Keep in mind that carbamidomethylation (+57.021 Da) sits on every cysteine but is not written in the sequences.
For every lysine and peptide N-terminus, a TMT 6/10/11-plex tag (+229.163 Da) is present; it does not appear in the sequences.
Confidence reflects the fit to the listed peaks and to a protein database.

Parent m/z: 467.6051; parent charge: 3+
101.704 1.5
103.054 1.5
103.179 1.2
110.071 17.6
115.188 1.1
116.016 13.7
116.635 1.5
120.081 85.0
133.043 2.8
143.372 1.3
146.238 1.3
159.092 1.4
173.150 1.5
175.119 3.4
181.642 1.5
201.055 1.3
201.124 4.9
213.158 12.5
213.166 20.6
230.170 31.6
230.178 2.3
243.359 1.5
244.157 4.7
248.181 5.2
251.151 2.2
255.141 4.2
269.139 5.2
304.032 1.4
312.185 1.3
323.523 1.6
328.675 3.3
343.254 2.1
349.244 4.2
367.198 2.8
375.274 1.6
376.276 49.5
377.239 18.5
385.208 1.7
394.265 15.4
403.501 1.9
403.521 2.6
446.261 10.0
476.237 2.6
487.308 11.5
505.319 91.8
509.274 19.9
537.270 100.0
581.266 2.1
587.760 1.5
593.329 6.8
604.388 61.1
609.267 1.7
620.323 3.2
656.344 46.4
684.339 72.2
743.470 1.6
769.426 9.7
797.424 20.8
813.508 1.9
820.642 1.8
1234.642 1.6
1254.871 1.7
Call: FCFLVEK - very strong
Molecular formula: C61[13C]8H107N11[15N]2O15S | Calculated monoisotopic mass: 1399.7939 Da | Precursor mass error: -0.3 ppm | Explained intensity: 78% | Bonds covered: 6 of 6 | Protein: BAR/IMD domain-containing adapter protein 2 (BAIAP2, Q9UQB8) | Protein positions: 194-200 | Measured neutral mass: 1399.793 Da | Order not shown by the fragments: none
Peaks accounted for: 120.08 [imm. F]; 133.04 [imm. C(cam)]; 230.17 [tag ion]; 244.16 [y2-H2O++]; 349.24 [a1]; 376.28 [y1]; 377.24 [b1]; 487.31 [y2-H2O]; 505.32 [y2]; 509.27 [a2]; 537.27 [b2]; 604.39 [y3]; 656.34 [a3]; 684.34 [b3]; 769.43 [a4]; 797.42 [b4]

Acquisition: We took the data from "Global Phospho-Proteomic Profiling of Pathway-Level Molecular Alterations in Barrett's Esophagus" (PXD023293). The origin of the sample is Homo sapiens. The digest was prepared with trypsin. Recorded on Q Exactive HF-X. Where isotope peaks gave a fragment's charge, it was converted to its singly charged m/z.